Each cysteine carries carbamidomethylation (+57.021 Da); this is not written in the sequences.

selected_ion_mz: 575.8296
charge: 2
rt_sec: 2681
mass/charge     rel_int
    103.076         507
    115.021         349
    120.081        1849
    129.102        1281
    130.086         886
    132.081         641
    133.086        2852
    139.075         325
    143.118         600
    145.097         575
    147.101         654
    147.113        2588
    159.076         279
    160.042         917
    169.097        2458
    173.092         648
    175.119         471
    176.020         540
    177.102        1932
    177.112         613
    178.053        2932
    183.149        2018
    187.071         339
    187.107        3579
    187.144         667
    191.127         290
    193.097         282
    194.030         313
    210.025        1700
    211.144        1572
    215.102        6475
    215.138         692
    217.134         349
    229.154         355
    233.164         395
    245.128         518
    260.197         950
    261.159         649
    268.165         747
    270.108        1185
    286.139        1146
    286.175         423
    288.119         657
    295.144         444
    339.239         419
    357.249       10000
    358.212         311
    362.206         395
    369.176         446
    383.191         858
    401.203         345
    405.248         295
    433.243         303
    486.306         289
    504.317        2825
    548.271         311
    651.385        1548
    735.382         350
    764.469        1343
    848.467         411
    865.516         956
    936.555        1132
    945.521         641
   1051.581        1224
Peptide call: VDATLFFPLK (0.99)
Modifications: none; Mass error: +1.1 ppm; Cleavages seen: 9 of 9; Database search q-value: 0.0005; Order not fixed by the main ion series: none
Peak assignments:
y1+ 147.113
y2+ 260.197
y3+ 357.249
y4+ 504.317
y5+ 651.385
y6+ 764.469
y7+ 865.516
y8+ 936.555
y9+ 1051.581
b2+ 215.102
b3+ 286.139
y1-H2O+ 129.102
y1-NH3+ 130.086
y3-H2O+ 339.239
y4-H2O+ 486.306
b4-H2O+ 369.176
a2+ 187.107
internal-AT-CO 145.097
internal-DA-CO 159.076
internal-AT 173.092
internal-PL-CO 183.149
internal-DA 187.071
internal-TL-CO 187.144
internal-PL 211.144
internal-TL 215.138
internal-FP-CO 217.134
internal-LF-CO 233.164
internal-FP 245.128
internal-LF 261.159
internal-ATL-H2O 268.165
internal-DAT-H2O 270.108
internal-ATL 286.175
internal-DAT 288.119
internal-FF 295.144
internal-FPL 358.212
internal-TLF 362.206
internal-DATL 401.203
internal-ATLF 433.243
Imm-F 120.081

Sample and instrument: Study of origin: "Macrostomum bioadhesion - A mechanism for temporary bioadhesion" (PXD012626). Sample origin: Macrostomum lignano. Sample details: strain: DV1; material: adhesive footprints. Protease for the digest: trypsin. Mass spectrometer Q Exactive, fragmentation HCD.